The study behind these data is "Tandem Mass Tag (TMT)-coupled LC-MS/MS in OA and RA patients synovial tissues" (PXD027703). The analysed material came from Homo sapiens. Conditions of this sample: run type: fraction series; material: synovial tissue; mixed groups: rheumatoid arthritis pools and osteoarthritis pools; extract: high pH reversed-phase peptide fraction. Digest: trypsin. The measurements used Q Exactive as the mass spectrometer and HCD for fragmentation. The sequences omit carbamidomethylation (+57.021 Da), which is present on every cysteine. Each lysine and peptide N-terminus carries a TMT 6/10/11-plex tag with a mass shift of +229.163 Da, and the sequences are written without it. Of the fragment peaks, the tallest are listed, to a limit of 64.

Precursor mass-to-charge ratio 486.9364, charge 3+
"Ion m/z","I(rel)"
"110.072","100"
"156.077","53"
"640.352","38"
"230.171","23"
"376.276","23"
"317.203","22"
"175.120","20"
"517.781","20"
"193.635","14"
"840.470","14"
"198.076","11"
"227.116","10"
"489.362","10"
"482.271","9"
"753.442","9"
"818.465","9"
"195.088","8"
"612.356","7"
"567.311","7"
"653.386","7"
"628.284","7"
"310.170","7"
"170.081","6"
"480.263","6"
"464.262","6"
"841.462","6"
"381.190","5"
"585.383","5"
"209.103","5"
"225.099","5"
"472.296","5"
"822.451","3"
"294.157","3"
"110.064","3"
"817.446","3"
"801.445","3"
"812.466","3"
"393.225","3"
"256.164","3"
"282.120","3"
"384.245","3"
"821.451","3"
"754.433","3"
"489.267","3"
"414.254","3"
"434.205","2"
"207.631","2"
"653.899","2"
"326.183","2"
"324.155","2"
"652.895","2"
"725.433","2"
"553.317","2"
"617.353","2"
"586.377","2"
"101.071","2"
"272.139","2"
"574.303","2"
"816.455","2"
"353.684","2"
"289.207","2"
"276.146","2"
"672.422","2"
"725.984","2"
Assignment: SPPEISHGVVAH
Reliability: high, 99%
Modifications: only the fixed ones | Chemical formula: C62[13C]4H104N17[15N]O19 | Theoretical neutral mass: 1457.7830 Da | Precursor error: +3.0 ppm | Matched intensity: 68% | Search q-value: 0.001 | Source protein: Complement factor H (CFH, P08603) | Position in protein: 933-944 | Measured neutral mass: 1457.787 Da | Peptide ends: one end was not made by the enzyme | Order taken from the database: P3-E4
Peak labels:
y1 156.077
y2 227.116
y3 326.183
y5 482.271
y6(2+) 310.170
y7(2+) 353.684
b1 317.203
b2 414.254
b4 640.352
b5 753.442
b6 840.470
b7(2+) 489.267
b8(2+) 517.781
b9(2+) 567.311
y2-18 209.103
y8-18 801.445
b6-18 822.451
b7-18(2+) 480.263
a1 289.207
a4 612.356
int(HG) 195.088
int(SH) 225.099
int(GVV) 256.164
int(SHG) 282.120
int(HGV) 294.157
int(PPE) 324.155
int(SHGV) 381.190
int(HGVV) 393.225
H immonium 110.072
intact tag 230.171